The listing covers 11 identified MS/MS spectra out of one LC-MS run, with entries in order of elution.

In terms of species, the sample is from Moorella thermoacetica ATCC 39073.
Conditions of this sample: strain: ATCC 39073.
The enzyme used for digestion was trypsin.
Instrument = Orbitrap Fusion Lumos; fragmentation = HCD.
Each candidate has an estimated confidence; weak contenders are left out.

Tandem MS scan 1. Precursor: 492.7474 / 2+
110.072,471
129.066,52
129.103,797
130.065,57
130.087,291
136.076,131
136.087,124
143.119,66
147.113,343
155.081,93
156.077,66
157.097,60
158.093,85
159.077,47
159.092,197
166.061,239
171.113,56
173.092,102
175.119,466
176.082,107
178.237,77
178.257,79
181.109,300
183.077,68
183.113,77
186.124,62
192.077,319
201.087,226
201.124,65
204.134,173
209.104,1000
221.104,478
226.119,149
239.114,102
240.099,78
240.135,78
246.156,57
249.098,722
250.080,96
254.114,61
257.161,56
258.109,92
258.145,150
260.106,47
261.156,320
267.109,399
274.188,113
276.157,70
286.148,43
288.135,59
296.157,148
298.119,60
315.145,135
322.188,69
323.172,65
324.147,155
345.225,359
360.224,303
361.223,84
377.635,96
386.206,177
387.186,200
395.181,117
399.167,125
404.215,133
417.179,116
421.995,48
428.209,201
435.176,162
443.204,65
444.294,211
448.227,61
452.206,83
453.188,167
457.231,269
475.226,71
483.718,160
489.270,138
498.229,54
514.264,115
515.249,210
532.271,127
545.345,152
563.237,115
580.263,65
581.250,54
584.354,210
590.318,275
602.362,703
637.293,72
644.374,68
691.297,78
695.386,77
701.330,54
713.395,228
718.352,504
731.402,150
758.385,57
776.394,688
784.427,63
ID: AHWTEVGGK - high
Bonds covered: 8 of 8; Measured neutral mass: 983.480 Da
Annotation:
209.104 → b2
129.103 → y1-H2O
776.394 → y7
110.072 → imm(H)
147.113 → y1
261.156 → y3
360.224 → y4
181.109 → a2
130.087 → y1-NH3
590.318 → y6
457.231 → y8++
387.186 → int. TEVG
159.092 → imm(W)
204.134 → y2
489.270 → y5
399.167 → int. WTE-H2O
395.181 → b3
417.179 → int. WTE
186.124 → y2-H2O
448.227 → y8-H2O++
758.385 → y7-H2O

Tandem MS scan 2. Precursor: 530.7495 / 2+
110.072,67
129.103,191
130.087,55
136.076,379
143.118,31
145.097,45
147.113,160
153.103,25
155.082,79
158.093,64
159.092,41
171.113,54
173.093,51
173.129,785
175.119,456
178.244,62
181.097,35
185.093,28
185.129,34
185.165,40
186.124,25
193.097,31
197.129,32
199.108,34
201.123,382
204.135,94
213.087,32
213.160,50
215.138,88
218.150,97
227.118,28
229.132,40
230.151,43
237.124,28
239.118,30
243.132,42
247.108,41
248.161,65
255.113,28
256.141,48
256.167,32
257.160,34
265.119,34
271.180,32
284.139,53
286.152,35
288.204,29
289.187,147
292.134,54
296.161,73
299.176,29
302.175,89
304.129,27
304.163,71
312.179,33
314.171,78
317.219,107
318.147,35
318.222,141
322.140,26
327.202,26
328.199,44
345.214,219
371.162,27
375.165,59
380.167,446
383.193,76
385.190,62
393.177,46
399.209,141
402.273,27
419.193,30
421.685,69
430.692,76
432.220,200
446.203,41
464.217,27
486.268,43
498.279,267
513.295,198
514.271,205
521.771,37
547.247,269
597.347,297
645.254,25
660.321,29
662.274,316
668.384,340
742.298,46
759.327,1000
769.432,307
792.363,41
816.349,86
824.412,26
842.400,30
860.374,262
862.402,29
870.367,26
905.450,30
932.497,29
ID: SLTPDDQER - high
Bonds covered: 7 of 8; Measured neutral mass: 1059.484 Da
Annotation:
759.327 → y6
173.129 → a2
175.119 → y1
380.167 → y6++
201.123 → b2
662.274 → y5
547.247 → y4
860.374 → y7
432.220 → y3
302.175 → b3
215.138 → int. LT
430.692 → y7++
304.163 → y2
421.685 → y7-H2O++
158.093 → y1-NH3
171.113 → int. TP-CO
742.298 → y6-NH3
286.152 → y2-H2O
181.097 → int. TP-H2O
199.108 → int. TP
265.119 → y4-H2O++
213.087 → int. PD
197.129 → int. LT-H2O
185.093 → int. PD-CO
371.162 → y6-H2O++
645.254 → y5-NH3

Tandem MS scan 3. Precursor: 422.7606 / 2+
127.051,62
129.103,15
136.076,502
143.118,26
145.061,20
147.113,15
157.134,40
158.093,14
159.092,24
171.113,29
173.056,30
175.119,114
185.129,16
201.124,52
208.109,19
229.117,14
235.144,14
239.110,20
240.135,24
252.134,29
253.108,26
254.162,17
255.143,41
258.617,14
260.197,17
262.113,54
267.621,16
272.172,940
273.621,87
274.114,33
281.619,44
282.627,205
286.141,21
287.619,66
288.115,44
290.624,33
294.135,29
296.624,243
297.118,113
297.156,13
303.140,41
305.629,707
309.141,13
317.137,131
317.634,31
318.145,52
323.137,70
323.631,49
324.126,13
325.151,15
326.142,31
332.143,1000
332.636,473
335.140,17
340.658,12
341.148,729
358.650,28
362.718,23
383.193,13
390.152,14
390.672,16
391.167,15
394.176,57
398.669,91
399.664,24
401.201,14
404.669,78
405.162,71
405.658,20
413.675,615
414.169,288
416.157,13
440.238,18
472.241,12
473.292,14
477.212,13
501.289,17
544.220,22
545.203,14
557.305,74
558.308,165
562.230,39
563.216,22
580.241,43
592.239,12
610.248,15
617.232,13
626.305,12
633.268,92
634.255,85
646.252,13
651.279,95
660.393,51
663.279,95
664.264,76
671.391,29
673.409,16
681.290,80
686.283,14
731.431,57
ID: LAGETLIK - fairly high
Bonds covered: 5 of 7; Measured neutral mass: 843.507 Da
Annotation:
731.431 → y7
660.393 → y6
157.134 → a2
260.197 → y2
185.129 → b2
147.113 → y1
129.103 → y1-H2O
472.241 → b5

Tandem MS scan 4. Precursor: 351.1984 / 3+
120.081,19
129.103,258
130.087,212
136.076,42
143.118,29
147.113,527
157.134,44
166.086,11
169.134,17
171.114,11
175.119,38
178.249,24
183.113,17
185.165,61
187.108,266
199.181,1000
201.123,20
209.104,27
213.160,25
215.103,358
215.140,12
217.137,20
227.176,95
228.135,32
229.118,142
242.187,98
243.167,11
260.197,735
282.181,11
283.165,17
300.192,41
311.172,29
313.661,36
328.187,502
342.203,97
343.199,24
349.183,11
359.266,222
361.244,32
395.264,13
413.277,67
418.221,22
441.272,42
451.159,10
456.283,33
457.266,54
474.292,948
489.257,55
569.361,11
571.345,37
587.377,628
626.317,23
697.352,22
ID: ALGLAHAGWR - fairly high
Bonds covered: 5 of 9; Measured neutral mass: 1050.573 Da
Annotation:
489.257 → y4
157.134 → a2
175.119 → y1
313.661 → y5++
626.317 → y5
697.352 → y6
418.221 → y3
349.183 → y6++

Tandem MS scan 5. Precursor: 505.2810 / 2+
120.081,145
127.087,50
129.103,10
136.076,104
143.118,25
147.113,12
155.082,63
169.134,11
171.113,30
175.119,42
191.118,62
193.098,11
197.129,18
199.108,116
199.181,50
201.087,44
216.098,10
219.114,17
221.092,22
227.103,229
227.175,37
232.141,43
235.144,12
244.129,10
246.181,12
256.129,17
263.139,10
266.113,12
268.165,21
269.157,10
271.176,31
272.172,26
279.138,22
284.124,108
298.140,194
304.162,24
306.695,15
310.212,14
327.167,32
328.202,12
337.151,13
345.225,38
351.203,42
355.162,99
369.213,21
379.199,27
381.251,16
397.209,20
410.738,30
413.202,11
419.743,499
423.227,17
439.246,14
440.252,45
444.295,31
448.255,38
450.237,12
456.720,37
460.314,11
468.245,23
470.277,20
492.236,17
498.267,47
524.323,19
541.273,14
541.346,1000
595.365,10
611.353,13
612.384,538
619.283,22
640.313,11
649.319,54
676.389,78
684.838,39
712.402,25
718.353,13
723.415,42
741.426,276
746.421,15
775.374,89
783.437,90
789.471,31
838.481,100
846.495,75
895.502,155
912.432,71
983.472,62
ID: YGISETIVK - fairly high
Bonds covered: 6 of 8; Measured neutral mass: 1008.547 Da
Annotation:
136.076 → imm(Y)
676.389 → y6
846.495 → y8
789.471 → y7
221.092 → b2
246.181 → y2
147.113 → y1
193.098 → a2
460.314 → y4
129.103 → y1-H2O
Another precursor seems to contribute: LGPEAPVLGR, 2+, precursor 504.80. Ions: b2 171.113, y1 175.119, y2 232.141, b3 268.165, y3 345.225, b4 397.209, y4 444.295, b5 468.245, y5 541.346, y6 612.384, y7 741.426, y8 838.481, y9 895.502

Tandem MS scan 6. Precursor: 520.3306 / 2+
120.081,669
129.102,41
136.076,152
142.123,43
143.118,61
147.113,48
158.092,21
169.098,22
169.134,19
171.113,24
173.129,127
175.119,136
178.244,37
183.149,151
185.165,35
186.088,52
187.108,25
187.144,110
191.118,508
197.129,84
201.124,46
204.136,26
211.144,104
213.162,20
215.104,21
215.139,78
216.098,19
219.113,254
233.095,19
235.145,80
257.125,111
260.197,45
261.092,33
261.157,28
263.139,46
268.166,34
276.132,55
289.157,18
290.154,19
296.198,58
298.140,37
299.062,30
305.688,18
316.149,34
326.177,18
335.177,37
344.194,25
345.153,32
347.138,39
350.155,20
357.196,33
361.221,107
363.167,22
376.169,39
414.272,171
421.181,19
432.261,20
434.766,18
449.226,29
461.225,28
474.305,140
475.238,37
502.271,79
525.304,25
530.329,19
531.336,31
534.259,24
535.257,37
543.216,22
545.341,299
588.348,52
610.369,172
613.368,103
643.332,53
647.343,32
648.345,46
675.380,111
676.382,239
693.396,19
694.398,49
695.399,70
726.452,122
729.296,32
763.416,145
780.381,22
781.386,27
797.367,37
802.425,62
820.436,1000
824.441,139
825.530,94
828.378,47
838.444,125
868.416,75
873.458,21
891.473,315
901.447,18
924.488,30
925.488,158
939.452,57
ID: LTVLAQPLGK - fairly high
Bonds covered: 6 of 9; Measured neutral mass: 1038.647 Da
Annotation:
414.272 → y4
726.452 → y7
187.144 → a2
613.368 → y6
197.129 → b2-H2O
215.139 → b2
296.198 → b3-H2O
147.113 → y1
129.102 → y1-H2O
204.136 → y2
525.304 → y5-NH3
187.108 → y2-NH3
Another precursor seems to contribute: FAGSMAISVR, 2+, precursor 519.77. Ions: y1 175.119, b2 219.113, y3 361.221, b4 363.167, y4 474.305, y5 545.341, y6 676.382, y7 763.416, y8 820.436, y9 891.473

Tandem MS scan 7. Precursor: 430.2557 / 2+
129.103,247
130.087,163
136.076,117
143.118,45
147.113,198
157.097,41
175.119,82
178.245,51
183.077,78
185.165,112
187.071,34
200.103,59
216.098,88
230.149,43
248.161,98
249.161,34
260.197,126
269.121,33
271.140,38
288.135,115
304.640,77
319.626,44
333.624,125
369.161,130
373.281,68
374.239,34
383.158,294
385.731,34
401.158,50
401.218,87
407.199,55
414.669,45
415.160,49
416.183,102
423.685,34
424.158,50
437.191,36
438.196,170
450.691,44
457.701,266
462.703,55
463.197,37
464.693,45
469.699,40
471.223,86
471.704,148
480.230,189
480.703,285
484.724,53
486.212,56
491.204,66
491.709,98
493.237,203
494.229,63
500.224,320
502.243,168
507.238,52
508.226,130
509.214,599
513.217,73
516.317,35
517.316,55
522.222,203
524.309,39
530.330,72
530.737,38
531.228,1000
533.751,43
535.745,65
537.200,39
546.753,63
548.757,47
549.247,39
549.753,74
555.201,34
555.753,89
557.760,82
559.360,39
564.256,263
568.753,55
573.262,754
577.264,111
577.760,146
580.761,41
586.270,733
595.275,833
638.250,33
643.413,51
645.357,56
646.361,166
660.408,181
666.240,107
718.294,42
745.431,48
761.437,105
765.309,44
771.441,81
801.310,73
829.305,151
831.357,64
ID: AQTWLLK - fairly high
Bonds covered: 5 of 6; Measured neutral mass: 858.497 Da
Annotation:
129.103 → y1-H2O
147.113 → y1
660.408 → y5
130.087 → y1-NH3
260.197 → y2
771.441 → y6-NH3
183.077 → b2-NH3
373.281 → y3
200.103 → b2
559.360 → y4
385.731 → y6-H2O++

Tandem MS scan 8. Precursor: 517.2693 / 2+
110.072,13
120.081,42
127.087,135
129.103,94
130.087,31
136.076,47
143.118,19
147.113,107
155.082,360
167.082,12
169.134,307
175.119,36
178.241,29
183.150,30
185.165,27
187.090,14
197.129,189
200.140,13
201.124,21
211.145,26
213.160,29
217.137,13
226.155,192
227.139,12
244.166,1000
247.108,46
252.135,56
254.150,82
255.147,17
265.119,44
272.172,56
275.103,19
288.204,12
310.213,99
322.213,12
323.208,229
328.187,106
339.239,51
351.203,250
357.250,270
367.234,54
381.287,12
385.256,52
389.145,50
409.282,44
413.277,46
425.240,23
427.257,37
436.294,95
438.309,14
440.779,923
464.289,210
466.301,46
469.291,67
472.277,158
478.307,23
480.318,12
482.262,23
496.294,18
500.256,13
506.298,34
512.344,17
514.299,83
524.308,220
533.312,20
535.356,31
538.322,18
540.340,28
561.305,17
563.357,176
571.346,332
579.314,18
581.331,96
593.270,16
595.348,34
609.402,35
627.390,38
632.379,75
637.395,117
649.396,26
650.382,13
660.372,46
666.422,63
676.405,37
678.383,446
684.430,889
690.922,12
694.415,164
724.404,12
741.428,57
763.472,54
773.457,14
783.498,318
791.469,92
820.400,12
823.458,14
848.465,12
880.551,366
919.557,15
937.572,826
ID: EYNLELPR - fairly high
Bonds covered: 6 of 7; Measured neutral mass: 1032.524 Da
Annotation:
514.299 → y4
741.428 → y6
272.172 → y2
385.256 → y3
389.145 → b3-H2O
136.076 → imm(Y)
265.119 → a2
627.390 → y5
175.119 → y1
275.103 → b2-H2O
496.294 → y4-H2O
255.147 → y2-NH3
724.404 → y6-NH3

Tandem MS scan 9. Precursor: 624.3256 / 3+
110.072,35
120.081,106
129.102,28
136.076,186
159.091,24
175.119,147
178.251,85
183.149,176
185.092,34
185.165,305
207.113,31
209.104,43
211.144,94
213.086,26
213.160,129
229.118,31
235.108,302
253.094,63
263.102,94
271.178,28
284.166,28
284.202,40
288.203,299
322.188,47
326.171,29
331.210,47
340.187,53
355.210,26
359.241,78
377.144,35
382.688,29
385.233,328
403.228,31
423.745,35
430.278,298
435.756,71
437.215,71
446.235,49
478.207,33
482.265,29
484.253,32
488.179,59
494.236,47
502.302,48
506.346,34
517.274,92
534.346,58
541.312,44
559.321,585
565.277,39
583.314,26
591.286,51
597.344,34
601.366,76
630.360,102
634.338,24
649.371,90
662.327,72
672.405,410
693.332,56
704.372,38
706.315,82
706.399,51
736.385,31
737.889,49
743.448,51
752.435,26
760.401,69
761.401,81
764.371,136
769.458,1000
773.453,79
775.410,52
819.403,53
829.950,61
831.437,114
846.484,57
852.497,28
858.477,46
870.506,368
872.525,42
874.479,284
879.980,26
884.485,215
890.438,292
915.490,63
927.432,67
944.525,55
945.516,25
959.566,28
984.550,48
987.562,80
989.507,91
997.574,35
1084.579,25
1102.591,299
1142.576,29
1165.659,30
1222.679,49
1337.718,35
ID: AHQDLQAYLAYLEAHK - fairly high
Bonds covered: 10 of 15; Measured neutral mass: 1869.955 Da
Annotation:
136.076 → imm(Y)
764.371 → b7
831.437 → y7
760.401 → y6
927.432 → b8
693.332 → b6
944.525 → y8
209.104 → b2
565.277 → b5
110.072 → imm(H)
597.344 → y5
484.253 → y4
382.688 → b7++
129.102 → y1-H2O
355.210 → y3
Another precursor seems to contribute: IVALHDGPALDPLEAAIR, 3+, precursor 624.35. Ions: y1 175.119, b2 213.160, y2 288.203, y3 359.241, y4 430.278, y5 559.321, b6 649.371, y6 672.405, y7 769.458, b9 874.479, y8 884.485, b10 987.562, y9 997.574, b11 1102.591, y11 1165.659, y12 1222.679, y13 1337.718

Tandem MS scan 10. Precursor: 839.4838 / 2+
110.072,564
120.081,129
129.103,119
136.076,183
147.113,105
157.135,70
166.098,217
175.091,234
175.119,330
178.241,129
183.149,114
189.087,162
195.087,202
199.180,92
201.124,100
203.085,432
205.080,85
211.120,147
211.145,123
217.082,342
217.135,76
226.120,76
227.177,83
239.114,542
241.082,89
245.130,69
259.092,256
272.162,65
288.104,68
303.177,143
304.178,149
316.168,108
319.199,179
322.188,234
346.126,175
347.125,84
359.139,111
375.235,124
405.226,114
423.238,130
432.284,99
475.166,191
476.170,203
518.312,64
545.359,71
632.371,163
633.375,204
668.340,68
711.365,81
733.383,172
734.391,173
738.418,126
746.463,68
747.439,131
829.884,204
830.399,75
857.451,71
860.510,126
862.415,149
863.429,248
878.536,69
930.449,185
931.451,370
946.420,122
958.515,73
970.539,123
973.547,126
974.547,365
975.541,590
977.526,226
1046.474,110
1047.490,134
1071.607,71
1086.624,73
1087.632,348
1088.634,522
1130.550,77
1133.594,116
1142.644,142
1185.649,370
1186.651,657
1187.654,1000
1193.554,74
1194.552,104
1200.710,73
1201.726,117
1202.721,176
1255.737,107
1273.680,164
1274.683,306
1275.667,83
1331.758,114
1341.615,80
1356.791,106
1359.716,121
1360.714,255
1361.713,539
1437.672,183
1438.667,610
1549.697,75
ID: ALHTLTYGLYIITAK - high
Bonds covered: 10 of 14; Measured neutral mass: 1676.953 Da
Annotation:
110.072 → imm(H)
322.188 → b3
136.076 → imm(Y)
319.199 → y3
304.178 → b3-H2O
1142.644 → y10
423.238 → b4
738.418 → y13-H2O++
860.510 → y8-H2O
970.539 → b9
129.103 → y1-H2O
1133.594 → b10
405.226 → b4-H2O
1255.737 → y11
1356.791 → y12
147.113 → y1
201.124 → y2-NH3
432.284 → y4
545.359 → y5
857.451 → b8
157.135 → a2
878.536 → y8
518.312 → b5-H2O
Another precursor seems to contribute: MAISSPLLETSIEGAR, 2+, precursor 837.94. Ions: y1 175.119, b2 203.085, y3 303.177, b3 316.168, y7 733.383, y11 1185.649, y13 1359.716

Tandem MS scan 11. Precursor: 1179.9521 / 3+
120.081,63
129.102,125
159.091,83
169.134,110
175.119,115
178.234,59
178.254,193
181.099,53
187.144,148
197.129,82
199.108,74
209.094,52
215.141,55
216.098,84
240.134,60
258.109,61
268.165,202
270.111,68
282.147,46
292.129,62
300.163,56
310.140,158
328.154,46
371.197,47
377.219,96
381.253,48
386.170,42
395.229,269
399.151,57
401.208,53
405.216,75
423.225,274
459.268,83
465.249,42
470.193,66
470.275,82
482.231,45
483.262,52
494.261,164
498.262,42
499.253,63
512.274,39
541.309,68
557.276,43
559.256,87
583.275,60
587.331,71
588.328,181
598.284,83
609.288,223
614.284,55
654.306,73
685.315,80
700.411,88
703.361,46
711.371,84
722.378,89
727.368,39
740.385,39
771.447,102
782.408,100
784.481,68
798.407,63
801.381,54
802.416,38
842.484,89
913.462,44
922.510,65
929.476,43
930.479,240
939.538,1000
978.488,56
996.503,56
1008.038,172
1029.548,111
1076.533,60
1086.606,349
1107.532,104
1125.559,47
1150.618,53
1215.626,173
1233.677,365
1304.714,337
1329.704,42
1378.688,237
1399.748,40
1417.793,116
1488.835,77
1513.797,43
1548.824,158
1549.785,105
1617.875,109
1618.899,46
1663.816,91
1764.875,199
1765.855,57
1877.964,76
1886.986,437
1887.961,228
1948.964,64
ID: EPTIADLQQEIWVKPGDEALAFFPAALQGQVR - high
Bonds covered: 21 of 31; Measured neutral mass: 3536.834 Da
Annotation:
939.538 → y9
1886.986 → y18
1233.677 → y11
1086.606 → y10
1304.714 → y12
423.225 → b4-H2O
609.288 → b6-H2O
1008.038 → y19++
494.261 → b5-H2O
310.140 → b3-H2O
187.144 → int. TI-CO
1417.793 → y13
175.119 → y1
1617.875 → y15
1107.532 → b10-H2O
771.447 → y7
722.378 → b7-H2O
842.484 → y8
700.411 → y6
159.091 → imm(W)
459.268 → y4
197.129 → int. TI-H2O
470.275 → y9++
1488.835 → y14
199.108 → a2
587.331 → y5
270.111 → int. PGD
922.510 → y9-NH3
120.081 → imm(F)
499.253 → int. LQQE
258.109 → int. QE
583.275 → int. PGDEAL
240.134 → int. PAA
399.151 → int. PGDE
996.503 → b9
978.488 → b9-H2O
215.141 → int. TI
1150.618 → y21++
209.094 → b2-H2O
1125.559 → b10
328.154 → b3
557.276 → int. QEIW
1513.797 → y27++
386.170 → int. QQE
1399.748 → y25++
512.274 → b5
740.385 → b7
Another precursor seems to contribute: SQPVAITDGIYWVGAVDWNIR, 2+, precursor 1180.61. Ions: b2 216.098, y4 588.328, y8 930.479, y9 1029.548, y10 1215.626, y11 1378.688, y14 1663.816, y15 1764.875, y16 1877.964